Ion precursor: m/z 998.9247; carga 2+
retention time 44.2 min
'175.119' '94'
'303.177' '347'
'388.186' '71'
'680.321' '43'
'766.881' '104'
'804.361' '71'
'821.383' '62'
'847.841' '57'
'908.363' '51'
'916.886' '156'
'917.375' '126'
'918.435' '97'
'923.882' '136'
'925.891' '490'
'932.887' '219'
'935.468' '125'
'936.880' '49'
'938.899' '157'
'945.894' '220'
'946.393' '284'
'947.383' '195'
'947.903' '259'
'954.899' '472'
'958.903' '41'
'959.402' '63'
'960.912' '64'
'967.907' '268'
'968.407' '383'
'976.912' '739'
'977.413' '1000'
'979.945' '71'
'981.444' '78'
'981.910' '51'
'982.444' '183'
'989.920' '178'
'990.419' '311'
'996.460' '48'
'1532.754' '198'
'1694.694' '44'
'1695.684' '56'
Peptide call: no confident match
Precursor neutral mass: 1995.835 Da

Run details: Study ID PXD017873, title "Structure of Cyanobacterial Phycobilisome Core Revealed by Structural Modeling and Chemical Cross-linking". The biological source of the sample is Synechocystis sp. PCC 6803 substr. GT-S. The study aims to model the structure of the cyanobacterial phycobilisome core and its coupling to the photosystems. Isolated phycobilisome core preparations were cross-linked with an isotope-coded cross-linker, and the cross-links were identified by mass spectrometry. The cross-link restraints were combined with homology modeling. Conditions of this sample: treatment: BS3 chemical cross-linking. Peptides were generated by digestion with trypsin. Measurements were performed with Q Exactive HF as the instrument.